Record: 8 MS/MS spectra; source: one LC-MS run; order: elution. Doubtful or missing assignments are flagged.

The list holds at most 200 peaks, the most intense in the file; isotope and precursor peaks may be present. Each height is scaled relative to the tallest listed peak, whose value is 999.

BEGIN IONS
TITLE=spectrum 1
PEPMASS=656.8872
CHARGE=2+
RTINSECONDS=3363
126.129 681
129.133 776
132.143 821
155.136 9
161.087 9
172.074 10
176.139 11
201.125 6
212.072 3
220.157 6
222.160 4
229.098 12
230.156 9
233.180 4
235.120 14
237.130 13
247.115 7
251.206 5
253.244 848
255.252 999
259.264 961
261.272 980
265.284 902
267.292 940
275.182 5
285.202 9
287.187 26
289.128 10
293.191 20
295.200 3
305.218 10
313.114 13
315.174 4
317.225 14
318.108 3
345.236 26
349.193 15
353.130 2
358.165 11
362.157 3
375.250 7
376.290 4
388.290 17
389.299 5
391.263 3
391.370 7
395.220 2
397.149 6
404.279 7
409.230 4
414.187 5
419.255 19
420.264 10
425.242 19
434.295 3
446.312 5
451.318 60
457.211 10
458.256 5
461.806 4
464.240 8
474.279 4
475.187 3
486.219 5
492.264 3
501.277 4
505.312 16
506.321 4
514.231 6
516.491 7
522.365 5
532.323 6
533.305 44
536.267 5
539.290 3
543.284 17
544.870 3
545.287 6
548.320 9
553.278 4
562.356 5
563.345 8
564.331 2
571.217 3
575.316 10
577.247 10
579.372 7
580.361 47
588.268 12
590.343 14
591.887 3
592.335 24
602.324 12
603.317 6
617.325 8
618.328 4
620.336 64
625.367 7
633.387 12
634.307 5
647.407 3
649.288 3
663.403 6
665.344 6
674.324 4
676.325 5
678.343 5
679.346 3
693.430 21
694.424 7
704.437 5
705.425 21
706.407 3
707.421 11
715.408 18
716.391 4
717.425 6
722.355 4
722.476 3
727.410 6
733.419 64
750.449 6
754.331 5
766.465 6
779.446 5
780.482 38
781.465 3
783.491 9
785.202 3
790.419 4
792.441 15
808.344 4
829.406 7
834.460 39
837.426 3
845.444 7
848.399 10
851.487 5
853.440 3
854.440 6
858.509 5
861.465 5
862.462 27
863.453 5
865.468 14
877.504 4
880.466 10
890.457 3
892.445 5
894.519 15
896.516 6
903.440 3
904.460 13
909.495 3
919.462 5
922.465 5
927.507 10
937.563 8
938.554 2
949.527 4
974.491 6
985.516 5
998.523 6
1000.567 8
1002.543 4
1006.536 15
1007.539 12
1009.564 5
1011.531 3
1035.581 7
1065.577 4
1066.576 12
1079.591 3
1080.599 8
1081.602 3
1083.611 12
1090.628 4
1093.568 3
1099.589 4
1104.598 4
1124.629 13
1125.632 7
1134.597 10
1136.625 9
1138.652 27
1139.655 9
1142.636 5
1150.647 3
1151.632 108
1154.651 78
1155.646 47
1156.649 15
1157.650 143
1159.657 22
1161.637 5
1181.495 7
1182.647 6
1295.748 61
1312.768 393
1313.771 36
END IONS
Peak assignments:
reporter ion	132.143
reporter ion	129.133
reporter ion	126.129
precursor	1312.768
b5	733.419
y1	451.318
y2	580.361
b3	533.305
a6	834.460
y4	780.482
precursor isotope	1313.771
b6	862.462
a5	705.425
b2	419.255
b5-H2O	715.408
a3	505.312
y5	894.519
y2-NH3	563.345
b6-NH3	845.444
y2-H2O	562.356
b5-NH3	716.391
y5-NH3	877.504
y1-NH3	434.295
a2	391.263
Assignment: (tmtpro)-GGNLSEK(tmtpro)
Est. probability: 65%
Also possible: (tmtpro)-GGNSLEK(tmtpro) (prob. 25%)
These differ by one swap of neighbours.
Neutral mass: 1311.760 Da

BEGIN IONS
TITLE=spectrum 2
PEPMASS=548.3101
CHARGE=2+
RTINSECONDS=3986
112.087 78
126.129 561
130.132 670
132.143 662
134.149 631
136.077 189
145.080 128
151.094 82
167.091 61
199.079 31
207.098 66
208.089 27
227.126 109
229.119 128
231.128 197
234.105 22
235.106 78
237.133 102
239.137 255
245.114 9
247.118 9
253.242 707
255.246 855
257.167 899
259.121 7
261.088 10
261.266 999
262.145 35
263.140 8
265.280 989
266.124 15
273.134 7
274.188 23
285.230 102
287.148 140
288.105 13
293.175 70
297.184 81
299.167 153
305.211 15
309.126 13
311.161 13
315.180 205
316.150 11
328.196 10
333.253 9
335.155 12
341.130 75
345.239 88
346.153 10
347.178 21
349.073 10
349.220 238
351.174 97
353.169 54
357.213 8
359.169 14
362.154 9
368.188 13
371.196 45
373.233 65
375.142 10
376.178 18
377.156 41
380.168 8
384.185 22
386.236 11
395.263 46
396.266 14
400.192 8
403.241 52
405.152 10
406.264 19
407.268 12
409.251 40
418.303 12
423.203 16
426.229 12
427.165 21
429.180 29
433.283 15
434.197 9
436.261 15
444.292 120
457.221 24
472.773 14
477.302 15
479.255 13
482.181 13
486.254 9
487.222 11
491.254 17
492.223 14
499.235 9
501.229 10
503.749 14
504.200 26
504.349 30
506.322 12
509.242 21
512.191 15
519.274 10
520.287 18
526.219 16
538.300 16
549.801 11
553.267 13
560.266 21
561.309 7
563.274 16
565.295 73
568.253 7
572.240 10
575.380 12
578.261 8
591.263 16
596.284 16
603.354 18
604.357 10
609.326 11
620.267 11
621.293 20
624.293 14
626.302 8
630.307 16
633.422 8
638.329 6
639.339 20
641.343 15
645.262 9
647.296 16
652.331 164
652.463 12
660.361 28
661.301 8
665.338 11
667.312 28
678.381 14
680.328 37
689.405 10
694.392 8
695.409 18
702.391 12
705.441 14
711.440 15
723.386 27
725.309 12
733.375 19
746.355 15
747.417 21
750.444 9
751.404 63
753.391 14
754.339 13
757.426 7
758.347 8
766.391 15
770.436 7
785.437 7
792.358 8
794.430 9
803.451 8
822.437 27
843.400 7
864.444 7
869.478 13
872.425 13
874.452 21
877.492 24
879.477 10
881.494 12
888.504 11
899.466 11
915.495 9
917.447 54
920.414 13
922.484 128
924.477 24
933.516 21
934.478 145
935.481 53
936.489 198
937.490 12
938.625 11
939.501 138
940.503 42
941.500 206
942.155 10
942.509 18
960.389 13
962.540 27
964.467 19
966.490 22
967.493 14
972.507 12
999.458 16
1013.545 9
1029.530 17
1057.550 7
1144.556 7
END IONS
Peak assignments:
reporter ion	130.132
reporter ion	132.143
reporter ion	134.149
reporter ion	126.129
b3	652.331
y4	444.292
imm R-NH3	112.087
b4	751.404
y6	660.361
b5	822.437
y2	274.188
b4-H2O	733.375
b1	436.261
y3-NH3	328.196
Assignment: (tmtpro)-MTDVAVR
Est. probability: 80%
Neutral mass: 1094.606 Da

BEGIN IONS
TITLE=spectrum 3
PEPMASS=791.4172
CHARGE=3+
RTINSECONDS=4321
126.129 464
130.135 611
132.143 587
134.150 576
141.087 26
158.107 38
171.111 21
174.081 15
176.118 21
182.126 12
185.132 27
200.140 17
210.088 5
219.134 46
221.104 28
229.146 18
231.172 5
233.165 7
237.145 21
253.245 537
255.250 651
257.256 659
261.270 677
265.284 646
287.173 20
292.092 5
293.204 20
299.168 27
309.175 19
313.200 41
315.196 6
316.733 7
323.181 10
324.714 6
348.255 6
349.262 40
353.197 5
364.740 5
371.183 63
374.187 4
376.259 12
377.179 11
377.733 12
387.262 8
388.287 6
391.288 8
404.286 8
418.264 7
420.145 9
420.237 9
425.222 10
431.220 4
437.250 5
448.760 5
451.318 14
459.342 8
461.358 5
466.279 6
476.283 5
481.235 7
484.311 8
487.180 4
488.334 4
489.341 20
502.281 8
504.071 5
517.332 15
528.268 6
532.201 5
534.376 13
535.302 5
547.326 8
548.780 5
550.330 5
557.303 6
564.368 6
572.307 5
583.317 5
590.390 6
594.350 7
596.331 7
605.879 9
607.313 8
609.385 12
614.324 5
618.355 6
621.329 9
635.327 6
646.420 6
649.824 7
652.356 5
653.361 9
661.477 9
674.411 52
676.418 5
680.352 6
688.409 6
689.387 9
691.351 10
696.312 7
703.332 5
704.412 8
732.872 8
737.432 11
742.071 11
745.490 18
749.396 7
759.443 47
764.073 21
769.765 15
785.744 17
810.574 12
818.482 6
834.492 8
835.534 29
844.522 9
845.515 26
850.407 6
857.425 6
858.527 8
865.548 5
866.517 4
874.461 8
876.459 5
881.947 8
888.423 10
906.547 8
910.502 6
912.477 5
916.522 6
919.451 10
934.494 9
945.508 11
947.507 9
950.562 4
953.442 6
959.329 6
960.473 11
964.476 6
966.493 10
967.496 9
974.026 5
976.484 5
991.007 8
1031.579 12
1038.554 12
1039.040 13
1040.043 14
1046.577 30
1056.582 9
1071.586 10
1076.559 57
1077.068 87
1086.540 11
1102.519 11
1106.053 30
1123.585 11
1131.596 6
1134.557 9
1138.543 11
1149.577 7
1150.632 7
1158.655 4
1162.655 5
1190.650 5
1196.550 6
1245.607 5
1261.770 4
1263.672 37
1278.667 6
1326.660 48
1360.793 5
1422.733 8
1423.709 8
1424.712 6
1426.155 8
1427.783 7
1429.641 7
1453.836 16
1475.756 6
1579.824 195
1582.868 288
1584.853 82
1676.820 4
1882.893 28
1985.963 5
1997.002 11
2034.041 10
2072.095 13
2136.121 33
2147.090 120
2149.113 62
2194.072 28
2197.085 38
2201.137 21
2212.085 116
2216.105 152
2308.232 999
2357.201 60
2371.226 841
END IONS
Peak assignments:
reporter ion	130.135
reporter ion	132.143
reporter ion	134.150
reporter ion	126.129
b4	674.411
y9	1326.660
b8	1046.577
b2	489.341
precursor-NH3+++	785.744
b1	376.259
y3++	377.733
y6-CH4SO	1031.579
y3-NH3	737.432
y16	1997.002
b6	844.522
y10-H2O	1423.709
a1	348.255
a4	646.420
y2-NH3	590.390
y10-H2O isotope	1424.712
Assignment: (tmtpro)-ALGQVASDSSGPEDM(ox)K(tmtpro)R
Est. probability: 90%
Theoretical neutral mass: 2371.2299 Da | Neutral mass: 2371.230 Da

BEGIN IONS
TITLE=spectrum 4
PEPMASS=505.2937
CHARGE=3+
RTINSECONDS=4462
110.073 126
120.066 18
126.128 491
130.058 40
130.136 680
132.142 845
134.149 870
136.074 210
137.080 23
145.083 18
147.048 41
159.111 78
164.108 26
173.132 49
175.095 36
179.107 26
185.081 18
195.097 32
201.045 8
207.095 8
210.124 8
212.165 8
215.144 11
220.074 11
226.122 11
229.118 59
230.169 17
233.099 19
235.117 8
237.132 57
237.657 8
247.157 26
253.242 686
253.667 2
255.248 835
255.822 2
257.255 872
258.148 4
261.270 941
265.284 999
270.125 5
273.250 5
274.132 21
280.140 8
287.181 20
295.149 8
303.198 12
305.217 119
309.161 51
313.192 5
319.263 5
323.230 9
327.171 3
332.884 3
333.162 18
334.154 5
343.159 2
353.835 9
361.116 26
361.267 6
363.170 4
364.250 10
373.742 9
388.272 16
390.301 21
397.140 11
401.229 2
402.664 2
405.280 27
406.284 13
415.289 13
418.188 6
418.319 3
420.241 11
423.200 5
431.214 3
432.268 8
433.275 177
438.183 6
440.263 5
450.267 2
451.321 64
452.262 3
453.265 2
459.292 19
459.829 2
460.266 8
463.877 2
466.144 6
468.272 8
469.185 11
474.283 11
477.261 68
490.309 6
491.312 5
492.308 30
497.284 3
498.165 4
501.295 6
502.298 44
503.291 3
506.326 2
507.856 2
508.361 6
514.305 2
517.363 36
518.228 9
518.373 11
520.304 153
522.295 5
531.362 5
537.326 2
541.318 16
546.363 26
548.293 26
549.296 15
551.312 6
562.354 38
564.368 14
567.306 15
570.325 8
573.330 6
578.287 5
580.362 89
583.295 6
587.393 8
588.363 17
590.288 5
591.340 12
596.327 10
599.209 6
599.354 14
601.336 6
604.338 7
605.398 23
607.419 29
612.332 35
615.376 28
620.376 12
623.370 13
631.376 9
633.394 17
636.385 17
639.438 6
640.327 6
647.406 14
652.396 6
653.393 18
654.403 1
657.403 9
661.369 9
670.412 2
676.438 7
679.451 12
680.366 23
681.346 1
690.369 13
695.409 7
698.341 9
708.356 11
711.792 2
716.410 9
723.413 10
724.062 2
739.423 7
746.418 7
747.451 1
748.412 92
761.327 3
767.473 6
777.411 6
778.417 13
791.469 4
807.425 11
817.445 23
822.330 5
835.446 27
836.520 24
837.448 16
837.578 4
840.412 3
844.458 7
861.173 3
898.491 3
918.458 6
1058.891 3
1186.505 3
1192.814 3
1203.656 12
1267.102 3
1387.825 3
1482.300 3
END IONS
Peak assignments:
reporter ion	134.149
reporter ion	132.142
reporter ion	130.136
reporter ion	126.128
b1	433.275
b2	520.304
b4	748.412
y2	580.362
y1	451.321
b2-H2O	502.298
y2-H2O	562.354
a2	492.308
b3-H2O	615.376
a1	405.280
b5	835.446
a3	605.398
b5-H2O	817.445
b3	633.394
a1 isotope	406.284
Assignment: (tmtpro)-QSLDSVEK(tmtpro)
Est. probability: 90%
Theoretical neutral mass: 1512.8645 Da | Neutral mass: 1512.859 Da

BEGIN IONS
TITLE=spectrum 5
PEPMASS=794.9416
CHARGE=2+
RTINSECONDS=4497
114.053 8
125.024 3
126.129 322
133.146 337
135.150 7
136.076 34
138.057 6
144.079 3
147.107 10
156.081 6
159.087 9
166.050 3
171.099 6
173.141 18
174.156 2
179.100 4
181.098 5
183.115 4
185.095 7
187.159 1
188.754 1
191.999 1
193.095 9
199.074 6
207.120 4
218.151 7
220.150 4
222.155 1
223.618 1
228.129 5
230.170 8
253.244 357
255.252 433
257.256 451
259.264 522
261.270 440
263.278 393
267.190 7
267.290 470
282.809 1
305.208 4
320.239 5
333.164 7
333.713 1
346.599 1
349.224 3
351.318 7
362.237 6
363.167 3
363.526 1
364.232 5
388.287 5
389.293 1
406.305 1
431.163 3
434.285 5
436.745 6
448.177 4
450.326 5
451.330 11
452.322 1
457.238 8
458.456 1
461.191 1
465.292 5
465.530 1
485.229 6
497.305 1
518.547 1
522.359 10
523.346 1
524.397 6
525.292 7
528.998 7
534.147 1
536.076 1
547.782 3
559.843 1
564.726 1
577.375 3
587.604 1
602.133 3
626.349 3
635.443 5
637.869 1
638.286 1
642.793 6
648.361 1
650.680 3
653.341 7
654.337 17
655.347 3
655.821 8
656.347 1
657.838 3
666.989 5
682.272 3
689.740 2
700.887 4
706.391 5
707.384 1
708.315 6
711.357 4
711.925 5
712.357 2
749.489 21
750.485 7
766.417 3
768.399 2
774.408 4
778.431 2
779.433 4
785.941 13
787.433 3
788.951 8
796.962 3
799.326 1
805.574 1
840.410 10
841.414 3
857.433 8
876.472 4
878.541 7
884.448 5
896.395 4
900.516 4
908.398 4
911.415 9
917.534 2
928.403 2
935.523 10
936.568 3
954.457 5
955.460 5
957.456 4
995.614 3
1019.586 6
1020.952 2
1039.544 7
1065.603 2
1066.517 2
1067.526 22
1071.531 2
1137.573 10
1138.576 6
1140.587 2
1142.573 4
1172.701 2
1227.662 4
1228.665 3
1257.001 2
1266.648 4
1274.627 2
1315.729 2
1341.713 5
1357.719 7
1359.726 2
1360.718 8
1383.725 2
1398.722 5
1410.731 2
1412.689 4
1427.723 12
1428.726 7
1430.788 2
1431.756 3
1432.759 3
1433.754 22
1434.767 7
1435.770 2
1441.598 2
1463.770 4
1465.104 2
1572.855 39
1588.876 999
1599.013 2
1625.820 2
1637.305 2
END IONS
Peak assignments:
precursor	1588.876
reporter ion	133.146
reporter ion	126.129
imm Y	136.076
b7	1067.526
y4	749.489
b3	654.337
precursor-H2O++	785.941
b5	840.410
y2	522.359
a7	1039.544
b2	525.292
reporter ion	135.150
y5	878.541
b1	362.237
b6	954.457
b6 isotope	955.460
y1-NH3	434.285
y3	635.443
b4	711.357
y8	1227.662
b5 isotope	841.414
a3	626.349
y8 isotope	1228.665
b4 isotope	712.357
y6-H2O	917.534
a2	497.305
Assignment: (tmtpro)-GYEGENLAK(tmtpro)
Est. probability: 90%
Theoretical neutral mass: 1587.8754 Da | Neutral mass: 1587.869 Da

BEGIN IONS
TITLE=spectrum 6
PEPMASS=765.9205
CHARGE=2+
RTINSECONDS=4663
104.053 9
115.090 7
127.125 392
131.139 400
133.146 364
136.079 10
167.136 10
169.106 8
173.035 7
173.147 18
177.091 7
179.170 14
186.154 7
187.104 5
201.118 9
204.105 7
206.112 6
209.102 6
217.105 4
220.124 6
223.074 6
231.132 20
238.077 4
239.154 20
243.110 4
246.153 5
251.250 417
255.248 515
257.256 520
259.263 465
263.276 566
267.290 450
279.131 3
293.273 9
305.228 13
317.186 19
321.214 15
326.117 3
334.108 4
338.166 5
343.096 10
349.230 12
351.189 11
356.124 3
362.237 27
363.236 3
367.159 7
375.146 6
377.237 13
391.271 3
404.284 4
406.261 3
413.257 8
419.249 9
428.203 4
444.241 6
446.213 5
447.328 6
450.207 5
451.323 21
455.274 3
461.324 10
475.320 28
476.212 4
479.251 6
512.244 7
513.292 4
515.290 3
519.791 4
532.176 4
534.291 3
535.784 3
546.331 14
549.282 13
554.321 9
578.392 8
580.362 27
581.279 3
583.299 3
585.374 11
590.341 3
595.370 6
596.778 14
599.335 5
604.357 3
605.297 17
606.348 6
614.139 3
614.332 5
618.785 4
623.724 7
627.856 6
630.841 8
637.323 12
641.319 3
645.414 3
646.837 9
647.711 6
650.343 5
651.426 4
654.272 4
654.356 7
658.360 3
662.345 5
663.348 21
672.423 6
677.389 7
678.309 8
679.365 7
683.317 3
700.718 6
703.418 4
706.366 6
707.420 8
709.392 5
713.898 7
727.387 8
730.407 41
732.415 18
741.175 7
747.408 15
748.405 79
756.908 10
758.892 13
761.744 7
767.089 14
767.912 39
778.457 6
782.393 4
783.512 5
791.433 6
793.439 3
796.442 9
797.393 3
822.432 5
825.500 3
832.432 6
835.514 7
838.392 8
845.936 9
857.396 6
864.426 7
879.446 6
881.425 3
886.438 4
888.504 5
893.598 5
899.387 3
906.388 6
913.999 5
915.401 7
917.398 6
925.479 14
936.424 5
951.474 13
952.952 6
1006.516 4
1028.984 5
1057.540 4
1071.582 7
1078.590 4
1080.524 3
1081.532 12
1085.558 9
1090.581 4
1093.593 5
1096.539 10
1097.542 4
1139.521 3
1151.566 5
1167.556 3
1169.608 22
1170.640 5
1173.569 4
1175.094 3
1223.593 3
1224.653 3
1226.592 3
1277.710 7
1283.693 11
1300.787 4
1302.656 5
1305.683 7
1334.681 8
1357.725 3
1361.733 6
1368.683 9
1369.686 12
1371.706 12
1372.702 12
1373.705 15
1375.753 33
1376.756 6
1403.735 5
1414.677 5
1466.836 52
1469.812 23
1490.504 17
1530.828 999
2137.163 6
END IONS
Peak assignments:
precursor	1530.828
reporter ion	131.139
reporter ion	127.125
reporter ion	133.146
b2	475.320
y2	580.362
b1	362.237
y7	1169.608
y1	451.323
y5	925.479
b6	951.474
precursor-H2O++	756.908
y4	796.442
imm M	104.053
a2	447.328
y3	709.392
b5	822.432
b7	1080.524
Assignment: (tmtpro)-GLMESEEK(tmtpro)
Est. probability: 90%
Theoretical neutral mass: 1529.8256 Da | Neutral mass: 1529.826 Da

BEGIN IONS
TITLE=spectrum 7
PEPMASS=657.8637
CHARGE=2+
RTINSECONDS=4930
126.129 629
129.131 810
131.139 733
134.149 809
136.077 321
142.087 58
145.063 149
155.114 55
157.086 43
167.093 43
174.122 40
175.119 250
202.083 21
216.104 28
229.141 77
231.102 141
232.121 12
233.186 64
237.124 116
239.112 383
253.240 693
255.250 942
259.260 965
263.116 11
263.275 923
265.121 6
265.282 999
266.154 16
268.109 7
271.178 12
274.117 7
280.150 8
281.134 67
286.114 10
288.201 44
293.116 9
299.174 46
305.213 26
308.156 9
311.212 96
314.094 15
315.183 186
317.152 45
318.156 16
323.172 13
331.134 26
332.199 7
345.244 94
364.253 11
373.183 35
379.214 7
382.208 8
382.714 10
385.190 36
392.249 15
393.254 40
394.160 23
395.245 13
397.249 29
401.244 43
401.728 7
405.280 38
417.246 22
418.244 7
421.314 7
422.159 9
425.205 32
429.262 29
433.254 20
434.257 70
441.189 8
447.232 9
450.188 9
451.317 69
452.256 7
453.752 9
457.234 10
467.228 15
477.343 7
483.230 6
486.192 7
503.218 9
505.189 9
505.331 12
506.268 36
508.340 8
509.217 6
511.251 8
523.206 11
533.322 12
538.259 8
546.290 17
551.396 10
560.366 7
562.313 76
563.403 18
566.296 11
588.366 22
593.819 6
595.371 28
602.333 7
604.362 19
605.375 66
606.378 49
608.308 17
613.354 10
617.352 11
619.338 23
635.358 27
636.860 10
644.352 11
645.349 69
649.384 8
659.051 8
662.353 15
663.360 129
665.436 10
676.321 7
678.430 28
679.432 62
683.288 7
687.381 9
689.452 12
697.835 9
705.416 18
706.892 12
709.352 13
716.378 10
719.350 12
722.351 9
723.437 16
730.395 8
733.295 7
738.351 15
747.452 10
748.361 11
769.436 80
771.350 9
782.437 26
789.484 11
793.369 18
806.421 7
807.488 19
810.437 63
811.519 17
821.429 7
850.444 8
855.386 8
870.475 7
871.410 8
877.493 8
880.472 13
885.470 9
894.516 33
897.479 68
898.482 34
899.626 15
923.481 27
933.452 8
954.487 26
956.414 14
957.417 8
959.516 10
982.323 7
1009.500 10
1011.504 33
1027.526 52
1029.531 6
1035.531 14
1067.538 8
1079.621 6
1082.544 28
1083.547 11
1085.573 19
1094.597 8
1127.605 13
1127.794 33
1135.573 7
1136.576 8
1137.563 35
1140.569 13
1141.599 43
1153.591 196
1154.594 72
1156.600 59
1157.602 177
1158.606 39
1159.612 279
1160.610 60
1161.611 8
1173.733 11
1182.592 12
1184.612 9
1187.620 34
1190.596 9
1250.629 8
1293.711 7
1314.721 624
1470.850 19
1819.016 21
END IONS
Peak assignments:
reporter ion	129.131
reporter ion	134.149
reporter ion	131.139
reporter ion	126.129
precursor	1314.721
imm Y	136.077
y1	175.119
b4	769.436
b6	1027.526
y2	288.201
y7	923.481
tag ion	305.213
b3-H2O	588.366
y3	417.246
y6-NH3	793.369
y4	546.290
b1	392.249
b5-H2O	880.472
y5	709.352
b2	505.331
y2-NH3	271.178
a1	364.253
b6-H2O	1009.500
a2	477.343
Assignment: (tmtpro)-SITYEELR
Est. probability: 90%
Theoretical neutral mass: 1313.7152 Da | Neutral mass: 1313.713 Da
Probable second peptide in the scan: (tmtpro)-EVATNSELVQSGK(tmtpro), 3+, precursor 657.37. Ions: y1 451.317, y2 508.340, b2 533.322, y3 595.371, b3 604.362, y4 723.437, b7 1035.531

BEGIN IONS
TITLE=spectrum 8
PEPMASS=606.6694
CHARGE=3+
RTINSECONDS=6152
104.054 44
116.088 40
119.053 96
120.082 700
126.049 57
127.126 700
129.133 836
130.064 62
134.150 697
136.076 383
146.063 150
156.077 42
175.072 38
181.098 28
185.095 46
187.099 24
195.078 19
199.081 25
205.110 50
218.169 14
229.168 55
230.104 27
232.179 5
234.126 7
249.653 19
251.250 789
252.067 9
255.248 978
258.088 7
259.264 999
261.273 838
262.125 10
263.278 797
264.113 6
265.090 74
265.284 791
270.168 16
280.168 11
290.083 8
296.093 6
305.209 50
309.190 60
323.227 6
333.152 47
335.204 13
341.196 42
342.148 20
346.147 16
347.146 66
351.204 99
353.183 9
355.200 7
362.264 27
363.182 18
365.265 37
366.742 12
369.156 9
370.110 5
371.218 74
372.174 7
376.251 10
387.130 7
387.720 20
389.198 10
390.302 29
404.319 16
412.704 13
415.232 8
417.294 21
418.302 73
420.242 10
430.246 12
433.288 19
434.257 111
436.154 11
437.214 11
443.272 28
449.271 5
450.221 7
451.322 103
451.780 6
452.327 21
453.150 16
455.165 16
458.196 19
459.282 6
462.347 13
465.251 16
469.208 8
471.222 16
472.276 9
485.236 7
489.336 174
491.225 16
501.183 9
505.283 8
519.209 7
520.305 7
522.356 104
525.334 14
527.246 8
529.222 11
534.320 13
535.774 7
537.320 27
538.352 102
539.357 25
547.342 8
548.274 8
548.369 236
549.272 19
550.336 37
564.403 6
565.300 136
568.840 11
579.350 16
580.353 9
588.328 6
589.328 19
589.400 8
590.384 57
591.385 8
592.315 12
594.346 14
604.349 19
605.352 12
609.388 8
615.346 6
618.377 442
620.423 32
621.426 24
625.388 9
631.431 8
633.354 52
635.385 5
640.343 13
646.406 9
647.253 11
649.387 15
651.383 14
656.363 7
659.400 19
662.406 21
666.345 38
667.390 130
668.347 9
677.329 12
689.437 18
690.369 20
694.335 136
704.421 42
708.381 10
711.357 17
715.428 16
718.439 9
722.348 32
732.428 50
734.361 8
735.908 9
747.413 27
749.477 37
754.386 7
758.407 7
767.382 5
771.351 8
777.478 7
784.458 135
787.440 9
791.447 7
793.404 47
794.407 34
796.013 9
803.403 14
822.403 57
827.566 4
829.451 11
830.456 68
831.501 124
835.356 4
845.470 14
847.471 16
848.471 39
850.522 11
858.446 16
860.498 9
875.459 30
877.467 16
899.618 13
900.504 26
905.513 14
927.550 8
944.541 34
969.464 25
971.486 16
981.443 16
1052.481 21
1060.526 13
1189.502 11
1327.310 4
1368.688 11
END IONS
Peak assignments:
reporter ion	129.133
reporter ion	127.126
reporter ion	134.150
b3	618.377
imm Y	136.076
b2	489.336
y3	667.390
y1	451.322
y2	538.352
b1	418.302
y4	830.456
a3	590.384
b5	875.459
a1	390.302
y2 isotope	539.357
y1 isotope	452.327
b4	715.428
a5	847.471
y3-H2O	649.387
y5++	472.276
a3 isotope	591.385
Assignment: (tmtpro)-LAEPC(cam)IYESK(tmtpro)
Est. probability: 90%
Theoretical neutral mass: 1816.9890 Da | Neutral mass: 1816.986 Da
Probable second peptide in the scan: (tmtpro)-EMEQFTQVAK(tmtpro), 3+, precursor 607.00. Ions: y2 522.356, b2 565.300, y3 621.426, b3 694.335, b4 822.403, b5 969.464

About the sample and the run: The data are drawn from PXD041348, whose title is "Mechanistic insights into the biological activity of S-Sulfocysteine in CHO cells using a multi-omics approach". The sample was obtained from Cricetulus griseus. The sample: run type: fraction series; strain: CHO-K1 GS; material: cells; extract: tryptic peptides, high pH reversed-phase fraction; fraction: fraction 2. Protein digestion was performed with trypsin. The instrument in this experiment was timsTOF Pro.